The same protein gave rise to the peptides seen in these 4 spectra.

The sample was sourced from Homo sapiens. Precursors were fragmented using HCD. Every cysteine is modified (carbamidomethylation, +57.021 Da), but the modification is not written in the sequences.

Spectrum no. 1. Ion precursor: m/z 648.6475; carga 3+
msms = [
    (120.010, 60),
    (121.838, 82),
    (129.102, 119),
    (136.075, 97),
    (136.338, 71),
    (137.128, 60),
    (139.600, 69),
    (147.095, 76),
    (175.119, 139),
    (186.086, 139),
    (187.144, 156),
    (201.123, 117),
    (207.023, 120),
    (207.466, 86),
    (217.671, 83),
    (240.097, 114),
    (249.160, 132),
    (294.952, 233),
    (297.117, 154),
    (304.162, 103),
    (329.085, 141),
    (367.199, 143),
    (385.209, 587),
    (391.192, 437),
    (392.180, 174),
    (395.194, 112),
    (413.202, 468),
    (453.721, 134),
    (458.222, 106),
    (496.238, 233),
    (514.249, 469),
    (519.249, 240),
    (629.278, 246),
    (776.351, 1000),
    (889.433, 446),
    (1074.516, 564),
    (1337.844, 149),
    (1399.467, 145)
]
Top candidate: [Gln->pyro-Glu]-QSTLTDIQGQIEQQSER, probability 99%
Fragment matches: 175.119 -> y1; 304.162 -> y2; 391.192 -> y3; 519.249 -> y4; 776.351 -> y6; 889.433 -> y7; 1074.516 -> y9; 413.202 -> b4; 514.249 -> b5; 629.278 -> b6; 395.194 -> b4-H2O; 496.238 -> b5-H2O; 385.209 -> a4; 186.086 -> internal QG; 458.222 -> internal TDIQ

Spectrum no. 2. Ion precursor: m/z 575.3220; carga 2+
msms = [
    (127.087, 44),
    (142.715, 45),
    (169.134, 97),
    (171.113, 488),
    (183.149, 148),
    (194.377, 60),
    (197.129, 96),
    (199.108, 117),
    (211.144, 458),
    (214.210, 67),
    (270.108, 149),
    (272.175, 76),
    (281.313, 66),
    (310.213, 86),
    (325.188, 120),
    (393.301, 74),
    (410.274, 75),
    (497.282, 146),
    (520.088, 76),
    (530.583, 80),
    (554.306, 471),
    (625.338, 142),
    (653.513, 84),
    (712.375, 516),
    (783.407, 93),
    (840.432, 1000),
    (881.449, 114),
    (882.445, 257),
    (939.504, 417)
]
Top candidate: LPVGASAGPQPR, probability 99%
Fragment matches: 272.175 -> y2; 497.282 -> y4; 554.306 -> y5; 625.338 -> y6; 712.375 -> y7; 783.407 -> y8; 840.432 -> y9; 939.504 -> y10; 211.144 -> b2; 310.213 -> b3; 183.149 -> a2; 169.134 -> internal PV-CO; 197.129 -> internal PV; 325.188 -> internal PVGA

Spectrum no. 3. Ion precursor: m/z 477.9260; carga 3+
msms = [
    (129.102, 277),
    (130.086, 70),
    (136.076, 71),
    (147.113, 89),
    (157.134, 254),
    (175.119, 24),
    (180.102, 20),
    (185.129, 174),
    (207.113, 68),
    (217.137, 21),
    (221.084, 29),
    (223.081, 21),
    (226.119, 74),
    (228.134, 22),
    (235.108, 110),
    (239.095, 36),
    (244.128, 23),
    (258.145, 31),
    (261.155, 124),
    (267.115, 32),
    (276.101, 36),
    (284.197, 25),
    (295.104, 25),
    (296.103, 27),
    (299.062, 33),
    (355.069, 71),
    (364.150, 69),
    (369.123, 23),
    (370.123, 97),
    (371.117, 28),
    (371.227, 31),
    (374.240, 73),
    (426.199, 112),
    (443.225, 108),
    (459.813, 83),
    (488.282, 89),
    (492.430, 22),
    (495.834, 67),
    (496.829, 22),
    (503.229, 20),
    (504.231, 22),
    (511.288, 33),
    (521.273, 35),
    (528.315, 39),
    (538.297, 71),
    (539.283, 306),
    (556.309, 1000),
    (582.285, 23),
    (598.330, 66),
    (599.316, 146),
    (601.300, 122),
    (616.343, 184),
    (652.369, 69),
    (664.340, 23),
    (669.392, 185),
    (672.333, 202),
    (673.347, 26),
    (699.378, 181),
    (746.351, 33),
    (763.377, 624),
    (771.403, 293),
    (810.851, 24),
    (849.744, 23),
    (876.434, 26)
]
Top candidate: KEANLLM[Oxidation]QNLNK, probability 99%
Fragment matches: 147.113 -> y1; 261.155 -> y2; 374.240 -> y3; 488.282 -> y4; 616.343 -> y5; 763.377 -> y6; 258.145 -> b2; 443.225 -> b4; 556.309 -> b5; 669.392 -> b6; 129.102 -> y1-H2O; 130.086 -> y1-NH3; 244.128 -> y2-NH3; 599.316 -> y5-NH3; 699.378 -> y6-CH4SO; 746.351 -> y6-NH3; 426.199 -> b4-NH3; 538.297 -> b5-H2O; 539.283 -> b5-NH3; 652.369 -> b6-NH3; 528.315 -> a5; 228.134 -> internal NL; 276.101 -> internal M[Oxidation]Q; 503.229 -> internal LM[Oxidation]QN

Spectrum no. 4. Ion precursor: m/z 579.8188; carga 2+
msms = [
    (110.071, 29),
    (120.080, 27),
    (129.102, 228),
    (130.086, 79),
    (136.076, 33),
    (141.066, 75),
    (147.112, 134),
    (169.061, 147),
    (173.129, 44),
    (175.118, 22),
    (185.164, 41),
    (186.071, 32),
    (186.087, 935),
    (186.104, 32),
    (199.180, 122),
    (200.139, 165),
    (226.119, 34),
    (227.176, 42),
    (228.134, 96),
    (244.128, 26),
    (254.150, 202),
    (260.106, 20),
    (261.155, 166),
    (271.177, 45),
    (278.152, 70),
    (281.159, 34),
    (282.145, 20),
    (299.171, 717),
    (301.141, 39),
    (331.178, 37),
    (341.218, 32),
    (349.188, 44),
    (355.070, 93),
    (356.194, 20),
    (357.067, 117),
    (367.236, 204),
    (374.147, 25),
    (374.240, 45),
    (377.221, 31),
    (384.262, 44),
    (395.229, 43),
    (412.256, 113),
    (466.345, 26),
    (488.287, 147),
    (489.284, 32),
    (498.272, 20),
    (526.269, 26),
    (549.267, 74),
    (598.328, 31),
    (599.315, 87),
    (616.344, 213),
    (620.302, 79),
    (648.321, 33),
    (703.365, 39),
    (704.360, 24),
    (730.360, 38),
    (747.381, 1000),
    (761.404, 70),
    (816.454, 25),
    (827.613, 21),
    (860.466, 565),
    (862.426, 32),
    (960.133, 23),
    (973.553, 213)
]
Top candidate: ANLLMQNLNK, probability 99%
Fragment matches: 147.112 -> y1; 261.155 -> y2; 374.240 -> y3; 488.287 -> y4; 616.344 -> y5; 747.381 -> y6; 860.466 -> y7; 973.553 -> y8; 186.087 -> b2; 299.171 -> b3; 412.256 -> b4; 129.102 -> y1-H2O; 130.086 -> y1-NH3; 244.128 -> y2-NH3; 599.315 -> y5-NH3; 730.360 -> y6-NH3; 169.061 -> b2-NH3; 281.159 -> b3-H2O; 282.145 -> b3-NH3; 395.229 -> b4-NH3; 526.269 -> b5-NH3; 271.177 -> a3; 384.262 -> a4; 199.180 -> internal LL-CO; 200.139 -> internal NL-CO; 227.176 -> internal LL; 228.134 -> internal NL; 260.106 -> internal MQ; 341.218 -> internal NLL; 356.194 -> internal QNL; 374.147 -> internal MQN

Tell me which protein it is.
Beta-taxilin (TXLNB, Q8N3L3).

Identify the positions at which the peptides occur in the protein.
KEANLLMQNLNK (143-154), ANLLMQNLNK (145-154), QSTLTDIQGQIEQQSER (251-267), LPVGASAGPQPR (662-673).

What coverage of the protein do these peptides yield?
Coverage 6% (41/684 residues).